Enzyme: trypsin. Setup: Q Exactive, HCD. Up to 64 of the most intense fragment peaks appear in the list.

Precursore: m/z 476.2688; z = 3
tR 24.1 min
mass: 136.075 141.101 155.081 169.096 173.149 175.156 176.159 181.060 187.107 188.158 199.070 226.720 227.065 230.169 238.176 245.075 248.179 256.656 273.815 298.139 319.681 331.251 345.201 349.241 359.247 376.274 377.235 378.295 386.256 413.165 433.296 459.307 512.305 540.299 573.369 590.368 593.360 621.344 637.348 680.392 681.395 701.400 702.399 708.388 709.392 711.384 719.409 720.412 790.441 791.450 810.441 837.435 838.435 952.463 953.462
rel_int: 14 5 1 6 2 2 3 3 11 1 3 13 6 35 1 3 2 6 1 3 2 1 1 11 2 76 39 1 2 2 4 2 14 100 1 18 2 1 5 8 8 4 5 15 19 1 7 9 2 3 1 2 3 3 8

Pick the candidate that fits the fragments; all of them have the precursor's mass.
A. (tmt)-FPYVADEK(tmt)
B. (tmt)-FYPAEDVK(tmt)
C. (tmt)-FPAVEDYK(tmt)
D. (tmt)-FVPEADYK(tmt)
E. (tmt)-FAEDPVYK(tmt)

Best fit: B
b and y ions with a match: 4 for A, 11 for B, 2 for C, 4 for D and 2 for E.

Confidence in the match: 99%
Fragment annotation: {"136.075": "immonium Y", "141.101": "internal PA-CO", "169.096": "internal PA", "227.065": "internal ED-H2O", "230.169": "tag ion", "238.176": "y2 2+", "245.075": "internal ED", "298.139": "internal PAE", "349.241": "a1", "359.247": "y1-NH3", "376.274": "y1", "377.235": "b1", "413.165": "internal PAED", "512.305": "a2", "540.299": "b2", "590.368": "y3", "637.348": "b3", "680.392": "a4", "701.400": "y4-H2O", "702.399": "y4-NH3", "708.388": "b4", "719.409": "y4", "790.441": "y5", "837.435": "b5", "952.463": "b6"}